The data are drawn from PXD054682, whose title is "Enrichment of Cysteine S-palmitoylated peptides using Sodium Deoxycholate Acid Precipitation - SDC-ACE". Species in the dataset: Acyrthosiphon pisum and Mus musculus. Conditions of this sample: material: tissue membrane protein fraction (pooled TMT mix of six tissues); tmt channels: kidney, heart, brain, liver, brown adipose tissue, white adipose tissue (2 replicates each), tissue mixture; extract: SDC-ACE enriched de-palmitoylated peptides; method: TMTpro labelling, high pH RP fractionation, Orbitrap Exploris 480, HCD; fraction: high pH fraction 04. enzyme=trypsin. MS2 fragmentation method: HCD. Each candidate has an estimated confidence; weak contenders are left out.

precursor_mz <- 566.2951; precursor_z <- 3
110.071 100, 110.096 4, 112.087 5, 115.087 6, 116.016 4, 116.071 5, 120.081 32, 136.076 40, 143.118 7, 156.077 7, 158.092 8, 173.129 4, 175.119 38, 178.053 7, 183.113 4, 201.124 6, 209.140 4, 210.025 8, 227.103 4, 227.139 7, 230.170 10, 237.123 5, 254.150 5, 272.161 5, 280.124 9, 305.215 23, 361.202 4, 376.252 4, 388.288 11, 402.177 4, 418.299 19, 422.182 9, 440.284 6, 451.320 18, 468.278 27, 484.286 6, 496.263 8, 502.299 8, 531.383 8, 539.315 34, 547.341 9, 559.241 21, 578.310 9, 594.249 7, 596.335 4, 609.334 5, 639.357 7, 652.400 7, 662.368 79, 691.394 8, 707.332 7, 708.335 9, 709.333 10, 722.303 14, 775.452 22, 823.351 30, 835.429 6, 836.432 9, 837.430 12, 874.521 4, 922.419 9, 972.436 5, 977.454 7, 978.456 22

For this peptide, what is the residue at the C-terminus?
It is arginine (R).

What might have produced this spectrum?
[+304.2071]-LEDIVTYHC[+57.0215]SR (confidence 99%)

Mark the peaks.
immonium H: 110.071
immonium R-17: 112.087
immonium Y: 136.076
y1-17: 158.092
internal VT-28: 173.129
y1: 175.119
internal VT-18: 183.113
internal VT: 201.124
y4^2+: 280.124
whole tag: 305.215
internal TYH: 402.177
b1: 418.299
y3: 422.182
b2: 547.341
y4: 559.241
b3: 662.368
y5: 722.303
b4: 775.452
y6: 823.351
b5: 874.521
y7: 922.419

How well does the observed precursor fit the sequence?
Error in ppm: +3.5 (calculated m/z 566.2931).

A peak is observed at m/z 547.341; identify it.
The peak at m/z 547.341 is assigned to b2, which represents the first 2 residues (LE), charge 1+.